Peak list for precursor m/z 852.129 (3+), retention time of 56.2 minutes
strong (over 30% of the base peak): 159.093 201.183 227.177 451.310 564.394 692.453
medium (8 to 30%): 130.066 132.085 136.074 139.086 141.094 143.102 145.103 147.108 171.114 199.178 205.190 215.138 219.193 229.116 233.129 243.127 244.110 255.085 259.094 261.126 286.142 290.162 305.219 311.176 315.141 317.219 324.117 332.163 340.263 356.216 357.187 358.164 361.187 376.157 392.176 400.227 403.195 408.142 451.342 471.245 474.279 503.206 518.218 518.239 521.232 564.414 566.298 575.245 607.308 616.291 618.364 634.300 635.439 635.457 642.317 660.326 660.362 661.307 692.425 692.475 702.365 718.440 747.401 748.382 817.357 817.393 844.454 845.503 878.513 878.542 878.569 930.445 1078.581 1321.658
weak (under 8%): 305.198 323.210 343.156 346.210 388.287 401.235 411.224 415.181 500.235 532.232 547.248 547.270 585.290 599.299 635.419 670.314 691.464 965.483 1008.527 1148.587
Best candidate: LLIEDYPYAADGLEIWGAIK[iTRAQ8plex]
Estimated probability: 0.90
Modified residues: an iTRAQ 8-plex tag on K20 | Monoisotopic mass: 2553.3673 Da | Bond coverage: 9 of 19 | Neutral mass: 2553.365 Da | Residues the ladder does not order: E4-Y6, Y8-I15
Fragment ions: 136.074 Y immonium | 159.093 W immonium | 199.178 a2+ | 227.177 b2+ | 286.142 int(DGL) | 332.163 int(PYA) | 340.263 b3+ | 356.216 int(LIE) | 358.164 int(IED) | 403.195 int(PYAA) | 408.142 int(EDY) | 415.181 int(DGLE) | 451.310 y1+ | 471.245 int(LIED) | 564.394 y2+ | 575.245 int(PYAADG) | 635.439 y3+ | 692.453 y4+ | 747.401 b6+ | 844.454 b7+ | 878.542 y5+

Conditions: Species of origin: Arachis hypogaea. The protease used was trypsin. MS instrument: TripleTOF 5600.